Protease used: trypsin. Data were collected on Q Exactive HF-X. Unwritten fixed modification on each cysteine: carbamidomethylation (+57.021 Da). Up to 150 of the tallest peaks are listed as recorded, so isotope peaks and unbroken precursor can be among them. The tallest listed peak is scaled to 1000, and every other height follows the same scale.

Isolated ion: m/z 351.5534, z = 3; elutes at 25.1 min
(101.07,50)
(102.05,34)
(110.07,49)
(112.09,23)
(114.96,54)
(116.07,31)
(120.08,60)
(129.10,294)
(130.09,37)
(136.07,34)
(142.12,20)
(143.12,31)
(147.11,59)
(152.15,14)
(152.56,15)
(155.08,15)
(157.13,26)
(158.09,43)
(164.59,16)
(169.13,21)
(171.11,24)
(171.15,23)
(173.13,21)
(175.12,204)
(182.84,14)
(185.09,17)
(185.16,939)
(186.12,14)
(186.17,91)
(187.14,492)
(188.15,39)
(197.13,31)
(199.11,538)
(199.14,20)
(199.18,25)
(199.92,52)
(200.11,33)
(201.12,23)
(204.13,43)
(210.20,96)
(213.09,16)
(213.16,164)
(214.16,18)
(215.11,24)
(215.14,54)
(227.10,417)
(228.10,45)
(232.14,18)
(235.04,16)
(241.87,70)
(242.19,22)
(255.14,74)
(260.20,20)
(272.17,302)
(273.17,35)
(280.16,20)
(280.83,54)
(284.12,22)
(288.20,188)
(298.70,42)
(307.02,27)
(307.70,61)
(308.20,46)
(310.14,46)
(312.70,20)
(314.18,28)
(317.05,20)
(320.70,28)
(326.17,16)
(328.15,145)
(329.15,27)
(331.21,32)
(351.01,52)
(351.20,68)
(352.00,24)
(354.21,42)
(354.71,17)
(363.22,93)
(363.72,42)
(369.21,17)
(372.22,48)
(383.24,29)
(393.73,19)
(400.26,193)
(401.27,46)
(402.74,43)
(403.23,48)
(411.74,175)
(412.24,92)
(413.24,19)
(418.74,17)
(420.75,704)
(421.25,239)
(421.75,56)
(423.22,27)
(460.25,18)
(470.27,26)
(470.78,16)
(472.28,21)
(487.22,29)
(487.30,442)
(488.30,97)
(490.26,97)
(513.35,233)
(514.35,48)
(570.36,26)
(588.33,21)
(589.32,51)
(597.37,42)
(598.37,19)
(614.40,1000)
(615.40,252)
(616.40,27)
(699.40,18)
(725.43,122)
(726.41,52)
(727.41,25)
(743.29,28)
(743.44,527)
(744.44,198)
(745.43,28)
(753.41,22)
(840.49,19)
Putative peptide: IVPETLKPR, very strong, 99%
Formula: C48H85N13O13
Monoisotopic mass: 1051.6390 Da
Share of listed intensity explained: 73%
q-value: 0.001
Precursor neutral mass: 1051.638 Da
Fragment ions:
  614.40 y5
  185.16 a2
  420.75 y7²⁺
  199.11 PE-CO internal
  743.44 y6
  187.14 TL-CO internal
  227.10 PE internal
  272.17 y2
  615.40 y5 M+1
  421.25 y7²⁺ M+1
  513.35 y4
  175.12 y1
  744.44 y6 M+1
  400.26 y3
  411.74 y7-H2O²⁺
  213.16 b2
  328.15 PET internal
  725.43 y6-H2O
  363.22 y6-H2O²⁺
  412.24 y7-H2O²⁺ M+1
  186.17 a2 M+1
  255.14 y2-NH3
  307.70 y5²⁺
  421.75 y7²⁺ M+2
  215.14 TL internal
  280.83 y7³⁺
  726.41 y6-NH3
  514.35 y4 M+1
  372.22 y6²⁺
  310.14 PET-H2O internal
  308.20 y5²⁺ M+1
  401.27 y3 M+1
  228.10 PE internal M+1
  158.09 y1-NH3
  363.72 y6-H2O²⁺ M+1
  298.70 y5-H2O²⁺
  597.37 y5-NH3
  188.15 TL-CO internal M+1
  273.17 y2 M+1
  102.05 immonium E
  197.13 VP internal
  383.24 y3-NH3
  329.15 PET internal M+1
  616.40 y5 M+2
  727.41 y6-NH3 M+1
  112.09 immonium R-NH3
  242.19 LK internal
  169.13 VP-CO internal
  598.37 y5-NH3 M+1
  840.49 y7
  214.16 b2 M+1
  326.17 VPE internal